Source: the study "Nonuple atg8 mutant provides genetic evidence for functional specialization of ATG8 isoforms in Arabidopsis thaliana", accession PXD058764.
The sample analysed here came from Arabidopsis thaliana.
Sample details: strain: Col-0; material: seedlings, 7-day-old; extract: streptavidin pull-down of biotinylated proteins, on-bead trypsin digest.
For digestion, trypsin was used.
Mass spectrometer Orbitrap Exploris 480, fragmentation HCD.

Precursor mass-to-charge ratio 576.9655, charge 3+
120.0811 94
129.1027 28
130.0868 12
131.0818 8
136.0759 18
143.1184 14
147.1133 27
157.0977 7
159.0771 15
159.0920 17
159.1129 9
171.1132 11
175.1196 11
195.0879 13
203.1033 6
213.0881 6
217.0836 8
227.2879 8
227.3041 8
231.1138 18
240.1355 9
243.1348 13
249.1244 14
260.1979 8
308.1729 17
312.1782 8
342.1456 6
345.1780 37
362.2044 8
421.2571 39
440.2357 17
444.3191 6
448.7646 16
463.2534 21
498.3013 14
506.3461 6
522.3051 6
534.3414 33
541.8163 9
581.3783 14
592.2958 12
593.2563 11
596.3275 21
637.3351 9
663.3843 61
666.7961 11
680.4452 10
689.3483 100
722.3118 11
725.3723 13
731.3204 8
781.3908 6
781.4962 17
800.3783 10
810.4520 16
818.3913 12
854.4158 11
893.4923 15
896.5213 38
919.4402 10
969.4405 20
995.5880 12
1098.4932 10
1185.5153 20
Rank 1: HGIIIEFTEPETNTK, probability 0.99
PTMs: none | Elemental formula: C77H121N19O26 | Monoisotopic mass: 1727.8730 Da | Explained intensity: 58% | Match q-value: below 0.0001 | Protein: Uncharacterized protein At2g38710 (At2g38710, Q9ZVJ2) | Residues: 117-131 | Measured neutral mass: 1727.875 Da | Order taken from the database: H1-G2, N13-T14
Marked peaks:
120.0811: immonium F
129.1027: y1-H2O
130.0868: y1-NH3
143.1184: GI-CO internal
147.1133: y1
171.1132: GI internal
195.0879: b2
231.1138: FT-H2O internal
243.1348: IE internal
249.1244: FT internal
308.1729: b3
345.1780: y6++
362.2044: y3
421.2571: b4
463.2534: y4
506.3461: a5
534.3414: b5
592.2958: y5
663.3843: b6
689.3483: y6
800.3783: y7-H2O
810.4520: b7
818.3913: y7
893.4923: b8-H2O
919.4402: y8